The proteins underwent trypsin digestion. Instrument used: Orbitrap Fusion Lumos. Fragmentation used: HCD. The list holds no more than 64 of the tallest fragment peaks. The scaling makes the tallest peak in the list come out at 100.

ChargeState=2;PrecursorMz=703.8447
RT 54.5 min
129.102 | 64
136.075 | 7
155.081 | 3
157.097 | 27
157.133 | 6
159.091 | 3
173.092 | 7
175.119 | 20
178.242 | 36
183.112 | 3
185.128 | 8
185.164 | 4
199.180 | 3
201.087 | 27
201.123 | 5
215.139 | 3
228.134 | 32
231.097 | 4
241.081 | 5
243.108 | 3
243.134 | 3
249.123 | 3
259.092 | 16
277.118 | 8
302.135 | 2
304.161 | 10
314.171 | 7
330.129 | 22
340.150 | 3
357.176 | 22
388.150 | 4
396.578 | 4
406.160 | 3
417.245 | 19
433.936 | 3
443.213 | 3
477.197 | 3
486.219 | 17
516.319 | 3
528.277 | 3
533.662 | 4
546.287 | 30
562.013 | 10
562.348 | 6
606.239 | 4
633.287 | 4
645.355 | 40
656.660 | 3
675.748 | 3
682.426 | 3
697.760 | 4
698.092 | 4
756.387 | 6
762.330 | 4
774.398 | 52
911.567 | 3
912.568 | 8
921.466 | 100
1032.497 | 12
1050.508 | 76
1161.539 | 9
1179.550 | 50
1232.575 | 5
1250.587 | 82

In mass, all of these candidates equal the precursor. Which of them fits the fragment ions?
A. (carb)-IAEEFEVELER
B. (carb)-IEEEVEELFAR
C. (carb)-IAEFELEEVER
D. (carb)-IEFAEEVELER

It's A: (carb)-IAEEFEVELER. Matched b and y ions stand at 17 for A, 5 for B, 11 for C and 11 for D.

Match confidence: 0.85
Peaks accounted for:
  129.102 a1
  157.097 b1
  173.092 AE-CO internal
  175.119 y1
  201.087 AE internal
  215.139 EL-CO internal
  228.134 b2
  231.097 EE-CO internal
  241.081 EE-H2O internal
  243.134 EL internal
  249.123 EF-CO internal
  259.092 EE internal
  277.118 EF internal
  304.161 y2
  330.129 AEE internal
  357.176 b3
  388.150 EEF-H2O internal
  406.160 EEF internal
  417.245 y3
  477.197 AEEF internal
  486.219 b4
  528.277 y4-H2O
  546.287 y4
  633.287 b5
  645.355 y5
  756.387 y6-H2O
  762.330 b6
  774.398 y6
  921.466 y7
  1032.497 y8-H2O
  1050.508 y8
  1161.539 y9-H2O
  1179.550 y9
  1232.575 b10
  1250.587 y10